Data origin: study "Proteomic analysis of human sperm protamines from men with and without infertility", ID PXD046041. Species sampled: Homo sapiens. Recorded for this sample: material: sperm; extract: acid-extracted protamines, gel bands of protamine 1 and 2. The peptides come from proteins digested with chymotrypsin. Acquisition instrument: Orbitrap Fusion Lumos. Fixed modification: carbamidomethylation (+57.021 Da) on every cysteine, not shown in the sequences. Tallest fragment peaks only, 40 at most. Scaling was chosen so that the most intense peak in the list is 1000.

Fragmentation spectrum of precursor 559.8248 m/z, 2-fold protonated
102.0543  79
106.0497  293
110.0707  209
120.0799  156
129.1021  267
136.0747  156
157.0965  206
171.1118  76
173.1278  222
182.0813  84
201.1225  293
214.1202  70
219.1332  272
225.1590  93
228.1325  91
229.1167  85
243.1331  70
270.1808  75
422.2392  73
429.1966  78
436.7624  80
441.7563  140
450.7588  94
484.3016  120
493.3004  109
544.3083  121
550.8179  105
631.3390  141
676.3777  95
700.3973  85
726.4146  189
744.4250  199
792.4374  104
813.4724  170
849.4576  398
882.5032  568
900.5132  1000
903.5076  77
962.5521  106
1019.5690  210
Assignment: VGLGGTKSISIS (prob. 99%)
Monoisotopic mass: 1117.6343 Da | Precursor error: +0.7 ppm | Matched intensity: 65% | Bonds covered: 8 of 11 | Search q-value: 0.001 | Measured neutral mass: 1117.635 Da | Peptide ends: one end was not made by the enzyme
Identified fragments: 106.0497 y1, 129.1021 a2, 157.0965 b2, 171.1118 int GL, 201.1225 y2-H2O, 219.1332 y2, 228.1325 int GLG, 270.1808 b3, 441.7563 b10-H2O(2+), 450.7588 b10(2+), 550.8179 p-H2O(2+), 700.3973 b8, 792.4374 y8, 813.4724 b9, 849.4576 y9, 882.5032 b10-H2O, 900.5132 b10, 962.5521 y10, 1019.5690 y11